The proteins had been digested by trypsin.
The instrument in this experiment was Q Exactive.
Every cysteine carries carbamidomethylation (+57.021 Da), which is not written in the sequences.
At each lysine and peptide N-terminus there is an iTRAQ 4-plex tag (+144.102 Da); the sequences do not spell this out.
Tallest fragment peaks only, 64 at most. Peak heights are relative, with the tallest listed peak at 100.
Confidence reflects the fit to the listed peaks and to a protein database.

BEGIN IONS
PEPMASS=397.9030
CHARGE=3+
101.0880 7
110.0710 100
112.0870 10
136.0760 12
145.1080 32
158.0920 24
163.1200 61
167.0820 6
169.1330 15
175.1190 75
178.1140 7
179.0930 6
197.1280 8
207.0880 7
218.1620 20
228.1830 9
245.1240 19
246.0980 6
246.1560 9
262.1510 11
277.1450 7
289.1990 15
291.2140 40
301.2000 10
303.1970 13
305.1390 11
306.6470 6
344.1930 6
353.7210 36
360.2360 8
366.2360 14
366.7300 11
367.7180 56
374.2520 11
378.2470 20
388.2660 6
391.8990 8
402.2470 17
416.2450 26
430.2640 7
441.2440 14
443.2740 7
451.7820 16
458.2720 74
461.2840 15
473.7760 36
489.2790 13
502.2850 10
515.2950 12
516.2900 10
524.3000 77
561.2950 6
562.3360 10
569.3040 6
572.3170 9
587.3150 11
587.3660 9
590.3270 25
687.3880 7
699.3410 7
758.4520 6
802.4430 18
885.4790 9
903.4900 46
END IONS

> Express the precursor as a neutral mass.
1190.687 Da, from (m/z − 1.00728) × 3.

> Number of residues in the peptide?
The peptide has 8 residues.

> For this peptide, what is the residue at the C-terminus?
R (arginine).

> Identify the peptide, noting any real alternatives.
1. TSKEPVSR, 99%

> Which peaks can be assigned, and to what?
- y1, 175.12
- y2, 262.15
- y4, 458.27
- y5, 587.32
- y6^2+, 430.26
- y7^2+, 473.78
- b1, 246.16
- b3^2+, 303.20
- b4^2+, 367.72
- b5^2+, 416.25
- y1-NH3, 158.09
- y2-NH3, 245.12
- y3-NH3, 344.19
- y4-NH3, 441.24
- y5-H2O, 569.30
- a1, 218.16
- p-H2O^3+, 391.90
- internal-SKE, 489.28
- Imm-R-NH3, 112.09
- whole tag, 145.11

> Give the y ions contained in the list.
y1, y2, y4, y5, y6 and y7.

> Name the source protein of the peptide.
AP-2 complex subunit alpha-1 (Ap2a1, P17426), residues 960 to 967.

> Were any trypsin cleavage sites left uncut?
Yes, 1; the enzyme did not cut after K3.